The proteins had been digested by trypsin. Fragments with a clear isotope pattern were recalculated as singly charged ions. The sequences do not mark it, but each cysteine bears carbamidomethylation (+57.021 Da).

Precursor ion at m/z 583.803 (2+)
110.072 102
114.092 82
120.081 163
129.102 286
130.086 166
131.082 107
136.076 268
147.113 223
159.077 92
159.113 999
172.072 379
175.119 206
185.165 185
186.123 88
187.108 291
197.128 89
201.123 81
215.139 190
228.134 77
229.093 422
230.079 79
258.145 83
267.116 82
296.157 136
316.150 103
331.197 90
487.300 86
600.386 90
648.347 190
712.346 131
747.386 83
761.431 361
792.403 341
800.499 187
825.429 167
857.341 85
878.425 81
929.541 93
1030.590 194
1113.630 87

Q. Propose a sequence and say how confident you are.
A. NGGILNYM(ox)IR
Estimated probability: 0.99
Alternative assignments: -

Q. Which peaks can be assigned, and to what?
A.
- 175.119: y1
- 712.346: y5
- 825.429: y6
- 172.072: b2
- 229.093: b3
- 648.347: y5-CH4SO
- 761.431: y6-CH4SO
- 228.134: int. GGI
- 136.076: imm(Y)

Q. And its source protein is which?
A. aconitate hydratase (SFRICE_010945, A0A2H1V587, Spodoptera frugiperda), residues 927 to 936 (shared; other genes: 3).

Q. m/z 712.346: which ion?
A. The peak at m/z 712.346 is the ion y5, which here means the last 5 residues (NYMIR), charge 1+.